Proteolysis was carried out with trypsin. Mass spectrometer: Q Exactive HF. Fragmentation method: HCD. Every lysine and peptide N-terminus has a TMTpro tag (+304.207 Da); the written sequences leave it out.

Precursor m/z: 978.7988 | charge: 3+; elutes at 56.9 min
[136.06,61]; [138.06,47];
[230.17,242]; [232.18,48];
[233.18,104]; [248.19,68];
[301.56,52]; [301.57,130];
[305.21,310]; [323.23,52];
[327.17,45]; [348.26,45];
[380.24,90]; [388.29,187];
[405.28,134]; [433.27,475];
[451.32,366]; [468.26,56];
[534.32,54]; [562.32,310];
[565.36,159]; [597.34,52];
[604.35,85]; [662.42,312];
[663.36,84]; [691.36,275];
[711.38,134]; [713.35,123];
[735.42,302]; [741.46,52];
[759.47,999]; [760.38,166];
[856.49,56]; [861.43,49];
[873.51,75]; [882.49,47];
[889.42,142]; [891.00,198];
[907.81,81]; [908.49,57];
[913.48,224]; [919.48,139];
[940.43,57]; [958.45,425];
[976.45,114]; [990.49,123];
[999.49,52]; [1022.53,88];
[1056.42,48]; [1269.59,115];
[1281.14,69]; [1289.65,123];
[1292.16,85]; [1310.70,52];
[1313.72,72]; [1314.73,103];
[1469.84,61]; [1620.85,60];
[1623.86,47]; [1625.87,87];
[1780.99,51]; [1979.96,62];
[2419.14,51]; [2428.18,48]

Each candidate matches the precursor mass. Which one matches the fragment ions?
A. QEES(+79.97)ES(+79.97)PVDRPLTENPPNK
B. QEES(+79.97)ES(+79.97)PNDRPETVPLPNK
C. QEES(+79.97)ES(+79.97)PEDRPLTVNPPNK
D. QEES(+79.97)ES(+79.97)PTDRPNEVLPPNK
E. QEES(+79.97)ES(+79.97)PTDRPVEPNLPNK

A
Matched b and y ions by option: 13 for A, 8 for B, 11 for C, 10 for D and 8 for E.

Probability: 0.99
Peaks accounted for: tag ion (305.21), y4 2+ (380.24), a1 (405.28), b1 (433.27), y1 (451.32), int. PVDR (468.26), a2 (534.32), b2 (562.32), y2 (565.36), y3 (662.42), a3 (663.36), b3 (691.36), y10 2+ (735.42), y4-H2O (741.46), y4 (759.47), b4-H3PO4 (760.38), y5-NH3 (856.49), y5 (873.51), y13-NH3 2+ (882.49), b5-H3PO4 (889.42), y13 2+ (891.00), b6-H3PO4 (1056.42), y10 (1469.84), y13 (1780.99)